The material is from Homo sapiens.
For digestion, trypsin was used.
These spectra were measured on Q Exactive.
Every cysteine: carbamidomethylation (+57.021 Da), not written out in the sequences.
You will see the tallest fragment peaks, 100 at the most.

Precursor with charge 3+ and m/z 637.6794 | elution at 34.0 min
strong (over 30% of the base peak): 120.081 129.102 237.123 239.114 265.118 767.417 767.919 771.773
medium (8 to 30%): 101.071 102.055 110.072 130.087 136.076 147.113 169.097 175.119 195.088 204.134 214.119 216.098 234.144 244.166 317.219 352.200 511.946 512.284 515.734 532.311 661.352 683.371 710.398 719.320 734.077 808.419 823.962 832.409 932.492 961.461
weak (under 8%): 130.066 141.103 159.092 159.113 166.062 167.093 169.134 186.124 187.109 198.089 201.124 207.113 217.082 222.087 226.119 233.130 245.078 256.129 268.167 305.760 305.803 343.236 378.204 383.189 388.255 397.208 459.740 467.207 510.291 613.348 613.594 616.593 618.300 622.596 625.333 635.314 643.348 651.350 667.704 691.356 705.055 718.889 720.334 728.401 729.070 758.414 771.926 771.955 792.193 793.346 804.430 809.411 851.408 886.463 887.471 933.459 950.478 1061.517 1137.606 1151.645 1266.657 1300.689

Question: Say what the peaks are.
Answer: 147.113 -> y1, 234.144 -> y2, 397.208 -> y3, 510.291 -> y4, 1151.645 -> y9, 1266.657 -> y10, 683.371 -> y11^2, 718.889 -> y12^2, 767.417 -> y13^2, 511.946 -> y13^3, 823.962 -> y14^2, 265.118 -> b2, 378.204 -> b3, 129.102 -> y1-H2O, 130.087 -> y1-NH3, 758.414 -> y13-H2O^2, 237.123 -> a2, 268.167 -> int. PAV, 383.189 -> int. PAVD, 102.055 -> imm. E, 136.076 -> imm. Y, 512.284 -> y13^3 M+1, 767.919 -> y13^2 M+1

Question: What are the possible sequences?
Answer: TYLPAVDEKLRDLYSK
How sure: 0.99